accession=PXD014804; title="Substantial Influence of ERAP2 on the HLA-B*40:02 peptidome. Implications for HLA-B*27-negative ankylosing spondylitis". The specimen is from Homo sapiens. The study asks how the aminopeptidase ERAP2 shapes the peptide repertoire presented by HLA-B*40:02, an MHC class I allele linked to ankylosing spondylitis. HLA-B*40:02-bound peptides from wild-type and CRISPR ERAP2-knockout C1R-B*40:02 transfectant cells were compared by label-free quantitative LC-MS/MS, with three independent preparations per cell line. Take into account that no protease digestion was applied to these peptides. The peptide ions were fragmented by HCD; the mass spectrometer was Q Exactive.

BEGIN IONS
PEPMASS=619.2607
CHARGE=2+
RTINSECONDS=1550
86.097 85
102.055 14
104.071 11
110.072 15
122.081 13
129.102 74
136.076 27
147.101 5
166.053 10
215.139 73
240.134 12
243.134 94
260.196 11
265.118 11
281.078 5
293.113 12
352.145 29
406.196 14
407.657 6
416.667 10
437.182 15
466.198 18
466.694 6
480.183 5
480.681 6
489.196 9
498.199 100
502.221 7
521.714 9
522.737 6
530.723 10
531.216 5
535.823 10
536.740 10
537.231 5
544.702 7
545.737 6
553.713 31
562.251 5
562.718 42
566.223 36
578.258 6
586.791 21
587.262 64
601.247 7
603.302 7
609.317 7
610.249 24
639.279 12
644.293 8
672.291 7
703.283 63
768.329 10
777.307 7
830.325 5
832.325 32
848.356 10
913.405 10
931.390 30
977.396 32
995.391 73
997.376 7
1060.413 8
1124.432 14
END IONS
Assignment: IEYEHERDM[Oxidation] [very high]
Mods: oxidation on M9
Precursor error: -1.0 ppm
Cleavages seen: 8 of 8
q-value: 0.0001
Protein's organism: Homo sapiens
Measured neutral mass: 1236.507 Da
Order taken from the database: none
Marked peaks: 86.097 = immonium L/I, 102.055 = immonium E, 110.072 = immonium H, 136.076 = immonium Y, 166.053 = y(1), 215.139 = a(2), 243.134 = b(2), 265.118 = int EY-CO, 281.078 = y(2), 293.113 = int EY, 352.145 = y(5)++, 406.196 = b(3), 407.657 = y(6)-H2O++, 416.667 = y(6)++, 437.182 = y(3), 466.198 = y(7)-CH4SO++, 489.196 = y(7)-H2O++, 498.199 = y(7)++, 530.723 = y(8)-CH4SO++, 536.740 = b(8)++, 553.713 = y(8)-H2O++, 562.718 = y(8)++, 566.223 = y(4), 587.262 = precursor-CH4SO++, 703.283 = y(5), 768.329 = y(6)-CH4SO, 832.325 = y(6), 931.390 = y(7)-CH4SO, 995.391 = y(7), 1124.432 = y(8)